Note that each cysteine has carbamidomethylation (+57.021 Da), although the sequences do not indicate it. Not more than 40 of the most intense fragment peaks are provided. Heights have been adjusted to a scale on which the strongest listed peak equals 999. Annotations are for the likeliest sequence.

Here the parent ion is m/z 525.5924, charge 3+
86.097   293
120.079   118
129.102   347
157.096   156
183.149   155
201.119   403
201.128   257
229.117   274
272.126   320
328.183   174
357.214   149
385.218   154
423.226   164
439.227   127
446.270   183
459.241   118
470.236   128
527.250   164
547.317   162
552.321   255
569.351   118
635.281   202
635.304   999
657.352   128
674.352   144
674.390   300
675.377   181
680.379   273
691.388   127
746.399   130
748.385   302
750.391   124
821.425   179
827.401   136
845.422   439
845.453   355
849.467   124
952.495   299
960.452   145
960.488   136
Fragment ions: 635.304 y7, 748.385 y8, 845.422 y9, 423.226 y9^2, 960.452 y10, 157.096 b2, 272.126 b3, 827.401 b8, 129.102 a2, 527.250 internal PLGGSD, 86.097 immonium L/I
Top hit: GVDIVMDPLGGSDTAK
Reliability: 0.90
Mods: none; Elemental formula: C66H111N17O25S; Share of listed intensity explained: 39%; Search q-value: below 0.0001

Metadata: The sample material stems from Homo sapiens. The sample: material: induced pluripotent stem cells; strain: 32R1-P32. Protein digestion was performed with trypsin. Data acquired on TripleTOF 5600.